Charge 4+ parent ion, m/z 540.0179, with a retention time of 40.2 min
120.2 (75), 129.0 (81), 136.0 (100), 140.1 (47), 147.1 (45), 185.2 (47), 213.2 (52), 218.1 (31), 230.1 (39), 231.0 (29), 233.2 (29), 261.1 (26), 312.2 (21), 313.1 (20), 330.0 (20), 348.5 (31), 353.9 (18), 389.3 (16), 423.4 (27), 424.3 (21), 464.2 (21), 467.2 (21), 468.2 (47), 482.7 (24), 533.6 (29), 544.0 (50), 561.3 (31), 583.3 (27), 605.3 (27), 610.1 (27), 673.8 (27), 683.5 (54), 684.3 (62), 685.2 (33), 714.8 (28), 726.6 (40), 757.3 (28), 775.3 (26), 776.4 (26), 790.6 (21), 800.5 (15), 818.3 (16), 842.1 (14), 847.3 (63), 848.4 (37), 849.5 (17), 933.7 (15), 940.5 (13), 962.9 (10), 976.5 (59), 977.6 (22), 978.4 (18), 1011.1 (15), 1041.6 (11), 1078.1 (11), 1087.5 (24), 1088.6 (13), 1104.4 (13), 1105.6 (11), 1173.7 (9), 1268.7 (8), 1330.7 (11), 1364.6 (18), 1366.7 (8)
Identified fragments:
- 136.0: Imm-Y
- 129.0: y(1)-H2O
- 120.2: Imm-F
- 847.3: y(7)
- 684.3: y(6)
- 976.5: y(8)
- 213.2: b(2)-H2O
- 468.2: y(4)
- 147.1: y(1)
- 726.6: y(12)(2+)
- 848.4: y(7) M+1
- 685.2: y(6) M+1
- 561.3: y(14)(3+)
- 218.1: y(2)
- 583.3: y(5)
- 423.4: y(10)(3+)
- 673.8: y(11)-H2O(2+)
- 775.3: b(7)-H2O
- 1087.5: y(9)-NH3
- 977.6: y(8) M+1
- 312.2: b(3)-H2O
- 790.6: y(13)(2+)
- 1364.6: y(11)
- 353.9: b(6)(2+)
- 1104.4: y(9)
- 1088.6: y(9)-NH3 M+1
- 1105.6: y(9) M+1
Possible identities:
* ETVFTKSPYQEYTDHLAK (confidence 99%)
Calculated monoisotopic mass: 2156.0426 Da | Error: -0.0 ppm | Matched intensity: 55% | Bond coverage: 13 of 17 | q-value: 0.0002 | Species: Xenopus laevis

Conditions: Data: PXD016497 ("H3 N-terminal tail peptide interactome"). The sample originates from Xenopus laevis. Conditions of this sample: material: egg extract; extract: biotinylated H3.3 N-terminal tail peptide pull-down, streptavidin beads. Cleavage enzyme: trypsin. Acquisition details: instrument Orbitrap Fusion, fragmentation HCD. The fragment scans are low resolution (about ±0.5 m/z).